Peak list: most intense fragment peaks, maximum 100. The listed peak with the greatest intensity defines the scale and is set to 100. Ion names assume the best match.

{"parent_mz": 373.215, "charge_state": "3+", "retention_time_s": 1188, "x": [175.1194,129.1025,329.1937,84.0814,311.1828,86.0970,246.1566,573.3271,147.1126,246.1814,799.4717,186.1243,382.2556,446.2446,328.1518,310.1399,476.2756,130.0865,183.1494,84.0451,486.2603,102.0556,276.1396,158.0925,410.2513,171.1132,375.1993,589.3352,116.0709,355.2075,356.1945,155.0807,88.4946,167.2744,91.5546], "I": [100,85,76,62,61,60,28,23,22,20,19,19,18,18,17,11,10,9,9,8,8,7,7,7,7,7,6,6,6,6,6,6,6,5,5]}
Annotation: 129.1025: y1-18, 84.0814: imm K-17, 86.0970: imm L/I, 573.3271: y5, 147.1126: y1, 246.1814: y2, 446.2446: b4, 328.1518: int(PTE), 310.1399: int(PTE-18), 476.2756: y4, 130.0865: y1-17, 84.0451: imm E-18, 486.2603: b9^2, 102.0556: imm E, 276.1396: b2
Putative IDs:
1. M(ox)KIGVPTEVK, probability 99%
Formula: C49H88N12O15S
Calculated monoisotopic mass: 1116.6213 Da
Matched intensity: 48%
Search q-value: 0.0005

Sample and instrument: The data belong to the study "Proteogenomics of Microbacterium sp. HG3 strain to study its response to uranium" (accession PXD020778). This sample is of Microbacterium sp. origin. Proteins were digested with trypsin. Instrument for these spectra: Q Exactive HF.